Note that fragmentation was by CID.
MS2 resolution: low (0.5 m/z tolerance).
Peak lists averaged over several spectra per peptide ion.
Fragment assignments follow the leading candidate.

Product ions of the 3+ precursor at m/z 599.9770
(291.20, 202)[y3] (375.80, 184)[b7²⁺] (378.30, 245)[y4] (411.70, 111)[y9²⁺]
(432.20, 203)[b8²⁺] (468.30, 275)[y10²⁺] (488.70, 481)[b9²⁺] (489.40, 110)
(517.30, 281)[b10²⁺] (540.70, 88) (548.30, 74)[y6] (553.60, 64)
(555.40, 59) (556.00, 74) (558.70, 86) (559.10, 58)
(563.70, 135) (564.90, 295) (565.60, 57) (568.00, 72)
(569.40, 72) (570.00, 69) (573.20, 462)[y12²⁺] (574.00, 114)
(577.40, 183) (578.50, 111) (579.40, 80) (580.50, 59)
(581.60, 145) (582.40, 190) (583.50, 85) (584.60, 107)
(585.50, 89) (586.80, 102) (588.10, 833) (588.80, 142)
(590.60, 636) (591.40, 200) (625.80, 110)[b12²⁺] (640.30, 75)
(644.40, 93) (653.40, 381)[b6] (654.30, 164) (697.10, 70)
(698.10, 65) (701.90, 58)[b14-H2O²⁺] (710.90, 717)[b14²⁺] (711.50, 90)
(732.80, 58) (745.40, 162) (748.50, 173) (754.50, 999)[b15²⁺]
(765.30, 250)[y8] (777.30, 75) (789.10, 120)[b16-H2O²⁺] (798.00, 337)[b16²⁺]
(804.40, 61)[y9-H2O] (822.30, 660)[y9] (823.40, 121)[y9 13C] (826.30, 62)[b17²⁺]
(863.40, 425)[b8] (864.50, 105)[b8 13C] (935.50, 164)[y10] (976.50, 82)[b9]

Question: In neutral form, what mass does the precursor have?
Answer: Computed: 1796.909 Da. Method: (m/z − 1.00728) × 3.

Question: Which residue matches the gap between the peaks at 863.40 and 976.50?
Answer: Delta = 113.10; match: leucine or isoleucine (L/I) (residue mass 113.08).

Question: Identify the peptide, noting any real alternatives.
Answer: HLSSDIPIIGC[Carbamidomethyl]GGISSGK, confident, 99%

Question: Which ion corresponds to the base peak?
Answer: Ion: b15²⁺. m/z: 754.50. Corresponds to the first 15 residues (HLSSDIPIIGCGGIS), charge 2+.

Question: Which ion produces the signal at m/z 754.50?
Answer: The signal at m/z 754.50 corresponds to b15²⁺, namely the first 15 residues (HLSSDIPIIGCGGIS), charge 2+.